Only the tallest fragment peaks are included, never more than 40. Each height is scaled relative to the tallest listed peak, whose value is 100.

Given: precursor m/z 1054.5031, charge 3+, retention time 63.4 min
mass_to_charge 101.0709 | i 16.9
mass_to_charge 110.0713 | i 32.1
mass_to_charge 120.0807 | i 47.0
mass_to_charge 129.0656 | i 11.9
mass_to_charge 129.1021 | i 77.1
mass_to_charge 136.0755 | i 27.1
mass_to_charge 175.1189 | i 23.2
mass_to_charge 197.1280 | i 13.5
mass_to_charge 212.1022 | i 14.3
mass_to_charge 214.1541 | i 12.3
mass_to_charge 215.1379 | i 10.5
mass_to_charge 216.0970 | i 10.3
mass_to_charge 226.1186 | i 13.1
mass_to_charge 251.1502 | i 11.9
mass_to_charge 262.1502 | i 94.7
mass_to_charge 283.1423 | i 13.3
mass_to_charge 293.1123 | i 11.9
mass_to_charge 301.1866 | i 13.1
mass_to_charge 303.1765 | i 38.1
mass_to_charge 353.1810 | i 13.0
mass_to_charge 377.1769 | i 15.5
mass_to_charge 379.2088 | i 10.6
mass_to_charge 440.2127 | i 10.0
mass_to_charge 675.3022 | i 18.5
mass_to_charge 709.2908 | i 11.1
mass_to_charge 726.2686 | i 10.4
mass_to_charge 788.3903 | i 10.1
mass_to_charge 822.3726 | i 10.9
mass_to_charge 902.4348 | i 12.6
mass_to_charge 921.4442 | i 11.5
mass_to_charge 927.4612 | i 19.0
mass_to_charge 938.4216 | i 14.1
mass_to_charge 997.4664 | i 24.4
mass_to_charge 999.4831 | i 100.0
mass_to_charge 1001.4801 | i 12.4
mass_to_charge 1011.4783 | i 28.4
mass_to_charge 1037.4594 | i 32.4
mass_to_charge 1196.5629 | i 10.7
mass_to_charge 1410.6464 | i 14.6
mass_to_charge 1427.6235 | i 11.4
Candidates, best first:
#1 QIHEEEIRELQSQISDTSVVLSM(+15.99)DN(+0.98)SR selected as M+1 - likely
#2 QIHEEEIRELQSQ(+0.98)ISDTSVVLSM(+15.99)DN(+0.98)SR - long shot
#3 QIHEEEIRELQ(+0.98)SQISDTSVVLSM(+15.99)DN(+0.98)SR - long shot
Marked peaks, assuming the first:
y2	262.1502
imm H	110.0713
y26³⁺	1011.4783
y1	175.1189
a1	101.0709
y3	377.1769
y8	938.4216
a2	214.1541
y13	1427.6235
b3	379.2088
y6	726.2686
b7²⁺	440.2127

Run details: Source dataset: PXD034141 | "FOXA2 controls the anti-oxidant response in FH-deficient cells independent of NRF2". The sample was sourced from Mus musculus. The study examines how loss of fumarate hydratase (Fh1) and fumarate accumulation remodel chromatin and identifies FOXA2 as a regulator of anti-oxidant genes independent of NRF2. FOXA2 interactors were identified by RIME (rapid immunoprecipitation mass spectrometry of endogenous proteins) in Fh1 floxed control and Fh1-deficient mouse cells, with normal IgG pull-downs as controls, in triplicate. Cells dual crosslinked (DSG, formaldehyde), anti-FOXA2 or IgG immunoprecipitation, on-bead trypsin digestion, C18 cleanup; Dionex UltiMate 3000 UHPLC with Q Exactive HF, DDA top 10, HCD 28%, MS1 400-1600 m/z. Experimental condition: strain: Fh1fl/fl cell line; material: cells; genotype: wild type (Fh1 floxed); time: 48 hours culture; extract: RIME immunoprecipitation, on-bead tryptic digest. The digestion used trypsin. Fragment spectra were generated by HCD and measured on Q Exactive HF.